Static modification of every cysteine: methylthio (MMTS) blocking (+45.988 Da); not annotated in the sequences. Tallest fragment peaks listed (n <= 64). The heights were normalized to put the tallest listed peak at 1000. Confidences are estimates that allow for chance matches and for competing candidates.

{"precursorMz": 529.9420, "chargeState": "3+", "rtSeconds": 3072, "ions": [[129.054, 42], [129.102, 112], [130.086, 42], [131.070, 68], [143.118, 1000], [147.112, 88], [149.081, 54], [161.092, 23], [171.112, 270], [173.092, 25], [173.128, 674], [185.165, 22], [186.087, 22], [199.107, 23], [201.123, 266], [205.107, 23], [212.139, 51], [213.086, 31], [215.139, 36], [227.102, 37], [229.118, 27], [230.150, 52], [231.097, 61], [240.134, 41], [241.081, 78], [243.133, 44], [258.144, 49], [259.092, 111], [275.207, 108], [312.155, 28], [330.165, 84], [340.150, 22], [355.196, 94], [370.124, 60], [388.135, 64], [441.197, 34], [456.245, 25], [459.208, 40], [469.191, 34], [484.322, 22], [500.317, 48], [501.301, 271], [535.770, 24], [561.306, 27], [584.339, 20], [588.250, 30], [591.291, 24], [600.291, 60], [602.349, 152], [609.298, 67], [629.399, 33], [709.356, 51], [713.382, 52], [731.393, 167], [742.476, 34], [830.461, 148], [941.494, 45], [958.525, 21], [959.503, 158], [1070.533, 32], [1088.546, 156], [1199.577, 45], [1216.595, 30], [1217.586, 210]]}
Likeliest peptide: AVSIEEEVETPQ[+0.9840]KK
Certainty: strong, 95%
Other possibilities: none found
Error: +0.1 ppm | Matched intensity: 88% | From protein: Nucleolar protein 56 (AXG93_2415s1090, A0A176VUP9) | Residues: 595-608 | Species: Marchantia polymorpha | Observed mass: 1586.804 Da | Stretches of unproven order: A1-V2, P11-Q12
Fragment ions:
m/z 143.118: a2
m/z 173.128: SI-CO internal
m/z 501.301: y4
m/z 171.112: b2
m/z 201.123: SI internal
m/z 1217.586: y10
m/z 731.393: y6
m/z 959.503: y8
m/z 1088.546: y9
m/z 602.349: y5
m/z 830.461: y7
m/z 129.102: y1-H2O
m/z 259.092: EE internal
m/z 275.207: y2
m/z 355.196: PQ[+0.9840]K internal
m/z 147.112: y1
m/z 330.165: SIE internal
m/z 241.081: EE-H2O internal
m/z 609.298: y10^2
m/z 388.135: EEE internal
m/z 231.097: ET internal
m/z 600.291: y10-H2O^2
m/z 370.124: EEE-H2O internal
m/z 713.382: y6-H2O
m/z 230.150: a3
m/z 709.356: y12^2
m/z 258.144: b3
m/z 1199.577: y10-H2O
m/z 941.494: y8-H2O
m/z 243.133: IE internal
m/z 130.086: y1-NH3
m/z 240.134: b3-H2O
m/z 459.208: SIEE internal
m/z 227.102: PQ[+0.9840] internal
m/z 215.139: IE-CO internal
m/z 1070.533: y9-H2O
m/z 213.086: ET-H2O internal
m/z 312.155: SIE-H2O internal
m/z 229.118: EV internal
m/z 456.245: TPQ[+0.9840]K internal
m/z 535.770: y9-H2O^2
m/z 199.107: TP internal
m/z 584.339: y5-H2O

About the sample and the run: The sample material stems from Marchantia polymorpha. The proteins underwent trypsin digestion. Instrument: Orbitrap Exploris 480, HCD.